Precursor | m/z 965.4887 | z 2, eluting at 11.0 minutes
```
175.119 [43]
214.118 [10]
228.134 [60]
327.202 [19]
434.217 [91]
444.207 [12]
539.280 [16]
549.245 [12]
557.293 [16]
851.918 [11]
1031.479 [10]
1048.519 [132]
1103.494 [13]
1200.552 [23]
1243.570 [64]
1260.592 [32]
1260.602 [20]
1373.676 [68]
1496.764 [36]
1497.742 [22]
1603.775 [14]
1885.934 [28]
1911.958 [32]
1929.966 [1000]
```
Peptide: INVTEIPDTLREDQMR, very high
Theoretical neutral mass: 1928.9626 Da | Backbone bonds with an ion: 8 of 15 | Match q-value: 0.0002 | Measured neutral mass: 1928.963 Da | Residues the ladder does not order: I1-N2, T4-E5, P7-D8, T9-E12, Q14-M15
Ions assigned: 1929.97 [p]; 1048.52 [y8]; 434.22 [y3]; 1373.68 [y11]; 1243.57 [y10-NH3]; 228.13 [b2]; 175.12 [y1]; 1496.76 [b13]; 1260.60 [y10]; 327.20 [b3]; 557.29 [b5]; 539.28 [b5-H2O]; 1603.78 [y13]; 549.25 [y4]; 444.21 [int. NVTE]; 851.92 [y14^2+]

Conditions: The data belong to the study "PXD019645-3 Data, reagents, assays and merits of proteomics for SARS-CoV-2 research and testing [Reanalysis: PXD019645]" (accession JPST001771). Recorded for this sample: material: cells. Digestion enzyme: trypsin. These spectra were measured on Orbitrap Fusion Lumos.